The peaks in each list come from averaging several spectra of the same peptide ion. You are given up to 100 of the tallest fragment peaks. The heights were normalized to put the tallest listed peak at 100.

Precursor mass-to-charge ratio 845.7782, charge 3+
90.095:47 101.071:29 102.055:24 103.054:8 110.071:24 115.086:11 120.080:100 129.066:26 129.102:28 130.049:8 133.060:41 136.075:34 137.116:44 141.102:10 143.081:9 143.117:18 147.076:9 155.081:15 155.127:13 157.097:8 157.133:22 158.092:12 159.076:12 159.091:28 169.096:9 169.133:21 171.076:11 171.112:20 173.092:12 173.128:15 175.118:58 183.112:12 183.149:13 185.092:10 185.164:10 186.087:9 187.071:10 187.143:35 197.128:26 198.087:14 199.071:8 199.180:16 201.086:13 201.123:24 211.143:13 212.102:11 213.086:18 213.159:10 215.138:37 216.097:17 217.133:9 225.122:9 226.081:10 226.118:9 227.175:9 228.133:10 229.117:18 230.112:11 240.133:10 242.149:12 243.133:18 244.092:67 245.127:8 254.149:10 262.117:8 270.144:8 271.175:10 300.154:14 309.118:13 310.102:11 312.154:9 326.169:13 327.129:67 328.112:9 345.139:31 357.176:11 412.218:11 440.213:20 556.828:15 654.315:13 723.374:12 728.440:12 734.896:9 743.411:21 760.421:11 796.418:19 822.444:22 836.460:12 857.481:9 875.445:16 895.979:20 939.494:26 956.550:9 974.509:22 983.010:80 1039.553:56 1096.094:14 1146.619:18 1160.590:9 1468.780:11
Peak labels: 175.118 = y1 +R, 728.440 = y7, 857.481 = y8 +E, 956.550 = y9 +V, 556.828 = y10²⁺ +R, 743.411 = y13²⁺ +PFE, 822.444 = y15²⁺ +GT, 895.979 = y16²⁺ +F, 939.494 = y17²⁺ +S, 983.010 = y18²⁺ +S, 1039.553 = y19²⁺ +L, 1096.094 = y20²⁺ +L, 1146.619 = y21²⁺ +T, 244.092 = b2 +N[Deamidated]Q, 345.139 = b3 +T, 158.092 = y1-NH3, 271.175 = y2-NH3, 1468.780 = y13-NH3, 734.896 = y13-NH3²⁺, 226.081 = b2-H2O, 327.129 = b3-H2O, 328.112 = b3-NH3, 440.213 = b4-H2O, 216.097 = a2, 101.071 = immonium Q, 102.055 = immonium E, 120.080 = immonium F
Sequence: N[Deamidated]QTLLSSFGTPFERVENALAALR (99%)
Modifications: deamidation on N1; Elemental formula: C112H179N31O36; Monoisotopic mass: 2534.3129 Da; Cleavages seen: 13 of 22; Protein match: 3,4-dihydroxy-2-butanone 4-phosphate synthase (ribB, P0A7J0); Position in protein: 2-24; Residues whose order the peaks leave open: N1-Q2, G9-T10, P11-E13, N17-L22

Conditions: The biological source of the sample is Escherichia coli. The experiment used HCD for fragmentation.